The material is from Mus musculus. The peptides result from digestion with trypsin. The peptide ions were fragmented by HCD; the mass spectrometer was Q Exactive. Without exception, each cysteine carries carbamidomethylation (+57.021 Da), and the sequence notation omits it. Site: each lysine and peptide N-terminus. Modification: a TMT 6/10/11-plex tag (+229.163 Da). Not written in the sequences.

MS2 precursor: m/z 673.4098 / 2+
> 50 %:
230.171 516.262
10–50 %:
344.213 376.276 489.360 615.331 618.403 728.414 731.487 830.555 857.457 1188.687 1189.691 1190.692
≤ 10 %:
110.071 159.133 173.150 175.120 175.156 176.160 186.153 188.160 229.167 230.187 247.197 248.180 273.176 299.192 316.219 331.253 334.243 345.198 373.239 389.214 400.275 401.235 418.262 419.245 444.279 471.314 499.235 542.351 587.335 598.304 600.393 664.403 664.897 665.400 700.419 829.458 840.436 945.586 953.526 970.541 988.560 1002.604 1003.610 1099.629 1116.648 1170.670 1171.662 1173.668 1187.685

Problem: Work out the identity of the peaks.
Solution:
230.171: intact tag
316.219: a1
344.213: b1
373.239: a2
376.276: y1
401.235: b2
489.360: y2
499.235: b3-NH3
516.262: b3
587.335: a4
598.304: b4-NH3
600.393: y3-H2O
615.331: b4
618.403: y3
664.403: precursor-H2O++
664.897: precursor-NH3++
665.400: precursor-NH3++ iso1
700.419: a5
728.414: b5
731.487: y4
829.458: a6
830.555: y5
840.436: b6-NH3
857.457: b6
945.586: y6
970.541: b7
1002.604: y7
1003.610: y7 iso1

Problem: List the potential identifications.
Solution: NGDVIELK
ID confidence: 0.99

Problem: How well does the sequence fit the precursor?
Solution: From the calculated m/z, 673.4082, an error of +2.4 ppm follows.

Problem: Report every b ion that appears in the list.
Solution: b1, b2, b3, b4, b5, b6 and b7.